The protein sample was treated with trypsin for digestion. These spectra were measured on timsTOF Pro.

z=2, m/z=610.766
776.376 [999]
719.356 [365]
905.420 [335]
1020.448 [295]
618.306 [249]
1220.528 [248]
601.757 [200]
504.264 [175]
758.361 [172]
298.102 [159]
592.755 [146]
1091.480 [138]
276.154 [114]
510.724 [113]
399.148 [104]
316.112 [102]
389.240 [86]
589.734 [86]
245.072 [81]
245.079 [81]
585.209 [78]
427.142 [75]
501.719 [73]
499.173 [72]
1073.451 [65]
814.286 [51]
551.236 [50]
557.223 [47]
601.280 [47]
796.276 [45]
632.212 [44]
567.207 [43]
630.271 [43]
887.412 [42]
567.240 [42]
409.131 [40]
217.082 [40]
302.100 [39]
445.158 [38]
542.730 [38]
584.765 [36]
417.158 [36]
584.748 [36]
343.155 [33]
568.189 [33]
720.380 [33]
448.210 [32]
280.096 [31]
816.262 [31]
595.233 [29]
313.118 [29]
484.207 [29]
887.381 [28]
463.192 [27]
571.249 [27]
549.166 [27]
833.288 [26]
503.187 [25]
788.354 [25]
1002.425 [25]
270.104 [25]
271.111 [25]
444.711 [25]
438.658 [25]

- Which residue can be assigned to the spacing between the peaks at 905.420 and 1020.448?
  Subtraction gives 115.028, which matches the residue mass of aspartate (D) (115.027).

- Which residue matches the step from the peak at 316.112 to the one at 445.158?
  The residue matching the gap of 129.046 is glutamate (E), residue mass 129.043.

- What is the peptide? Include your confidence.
  EADEGTNDIEK
Confidence: 99%

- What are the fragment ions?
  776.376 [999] y7
719.356 [365] y6
905.420 [335] y8
1020.448 [295] y9
618.306 [249] y5
1220.528 [248] precursor
601.757 [200] precursor-H2O++
504.264 [175] y4
758.361 [172] y7-H2O
298.102 [159] b3-H2O
592.755 [146] n/a
1091.480 [138] y10
276.154 [114] y2
510.724 [113] y9++
399.148 [104] n/a
316.112 [102] b3
389.240 [86] y3
589.734 [86] n/a
245.072 [81] n/a
245.079 [81] n/a
585.209 [78] b6-H2O
427.142 [75] b4-H2O
501.719 [73] y9-H2O++
499.173 [72] n/a
1073.451 [65] n/a
814.286 [51] b8-H2O
551.236 [50] n/a
557.223 [47] n/a
601.280 [47] y5-NH3
796.276 [45] n/a
632.212 [44] n/a
567.207 [43] n/a
630.271 [43] n/a
887.412 [42] y8-H2O
567.240 [42] n/a
409.131 [40] n/a
217.082 [40] n/a
302.100 [39] int DEG
445.158 [38] b4
542.730 [38] n/a
584.765 [36] n/a
417.158 [36] a4
584.748 [36] n/a
343.155 [33] n/a
568.189 [33] n/a
720.380 [33] n/a
448.210 [32] n/a
280.096 [31] n/a
816.262 [31] n/a
595.233 [29] n/a
313.118 [29] n/a
484.207 [29] n/a
887.381 [28] n/a
463.192 [27] n/a
571.249 [27] n/a
549.166 [27] n/a
833.288 [26] n/a
503.187 [25] n/a
788.354 [25] n/a
1002.425 [25] y9-H2O
270.104 [25] n/a
271.111 [25] n/a
444.711 [25] n/a
438.658 [25] n/a

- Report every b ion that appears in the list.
  b3 and b4.